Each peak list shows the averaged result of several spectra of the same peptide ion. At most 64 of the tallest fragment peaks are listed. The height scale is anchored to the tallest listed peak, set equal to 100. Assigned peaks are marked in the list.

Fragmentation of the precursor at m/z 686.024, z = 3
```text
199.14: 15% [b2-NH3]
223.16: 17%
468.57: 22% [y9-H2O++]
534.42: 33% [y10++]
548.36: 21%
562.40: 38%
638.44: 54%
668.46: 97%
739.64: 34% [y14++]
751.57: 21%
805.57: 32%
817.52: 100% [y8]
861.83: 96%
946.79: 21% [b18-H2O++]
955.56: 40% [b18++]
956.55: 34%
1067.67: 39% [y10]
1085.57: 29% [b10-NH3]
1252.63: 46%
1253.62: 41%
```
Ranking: {"QSLLHAHTTLHGVDDNIGK": "toss-up"}

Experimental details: Sampled organism(s): Zea mays. Fragmentation: HCD. Low-resolution MS/MS; allow 0.5 m/z on fragment masses.